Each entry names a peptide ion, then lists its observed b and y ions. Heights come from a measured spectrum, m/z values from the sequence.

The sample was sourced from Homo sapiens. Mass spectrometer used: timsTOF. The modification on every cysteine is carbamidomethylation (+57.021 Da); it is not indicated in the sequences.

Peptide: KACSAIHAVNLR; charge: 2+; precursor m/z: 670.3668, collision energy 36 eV
402.2459[53%] (y3)
501.3144[93%] (y4)
518.2391[62%] (b5)
572.3515[66%] (y5)
631.3232[100%] (b6)
709.4104[89%] (y6)
768.3821[49%] (b7)
822.4944[46%] (y7)
893.5316[64%] (y8)
980.5636[36%] (y9)
1140.5942[45%] (y10)
1211.6313[51%] (y11)

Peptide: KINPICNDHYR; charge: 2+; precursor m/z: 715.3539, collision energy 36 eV
338.1823[39%] (y2)
475.2412[64%] (y3)
566.3661[51%] (b5)
590.2681[90%] (y4)
704.3110[96%] (y5)
864.3417[91%] (y6)
977.4258[75%] (y7)
1074.4785[66%] (y8)
1188.5215[100%] (y9)
1301.6056[92%] (y10)

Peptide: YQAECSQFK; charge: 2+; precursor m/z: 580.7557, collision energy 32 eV
292.1292[51%] (b2)
294.1812[46%] (y2)
363.1663[56%] (b3)
422.2398[31%] (y3)
492.2089[40%] (b4)
509.2718[75%] (y4)
652.2396[19%] (b5)
669.3025[88%] (y5)
798.3451[7%] (y6)
869.3822[100%] (y7)
997.4407[60%] (y8)

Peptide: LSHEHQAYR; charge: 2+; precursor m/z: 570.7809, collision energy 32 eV
409.2194[58%] (y3)
537.2780[51%] (y4)
674.3369[79%] (y5)
803.3795[100%] (y6)
940.4384[9%] (y7)
1027.4705[17%] (y8)

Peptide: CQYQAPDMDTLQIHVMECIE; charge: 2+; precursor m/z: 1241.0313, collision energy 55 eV
452.1598[47%] (b3)
580.2184[52%] (b4)
651.2556[100%] (b5)
863.3352[100%] (b7)
1109.4027[77%] (b9)

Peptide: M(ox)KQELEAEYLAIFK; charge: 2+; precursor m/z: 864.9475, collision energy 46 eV
294.1812[94%] (y2)
478.3024[77%] (y4)
646.3229[52%] (b5)
775.3655[100%] (b6)
846.4026[62%] (b7)
883.4924[75%] (y7)
954.5295[73%] (y8)
1083.5721[25%] (y9)
1196.6561[49%] (y10)
1322.6296[53%] (b11)
1325.6987[49%] (y11)

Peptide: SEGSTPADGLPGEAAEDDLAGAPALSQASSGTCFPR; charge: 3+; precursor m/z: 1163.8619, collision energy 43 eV
272.1717[69%] (y2)
419.2401[42%] (y3)
462.1831[65%] (b5)
579.2708[59%] (y4)
599.2695[53%] (y11 2+)
630.2729[21%] (b7)
680.3185[15%] (y5)
737.3399[14%] (y6)
739.8564[66%] (y14 2+)
745.2999[15%] (b8)
775.3750[91%] (y15 2+)
803.8857[82%] (y16 2+)
824.3719[25%] (y7)
839.4043[59%] (y17 2+)
911.4040[85%] (y8)
915.4054[100%] (b10)
982.4411[52%] (y9)
1069.4796[48%] (b12)
1110.4996[26%] (y10)
1146.5317[19%] (y23 2+)
1197.5317[46%] (y11)
1198.5222[19%] (b13)
1288.0901[34%] (y26 2+)
1344.6321[17%] (y27 2+)
1466.1749[45%] (y30 2+)
1478.7057[34%] (y14)
1606.7642[17%] (y16)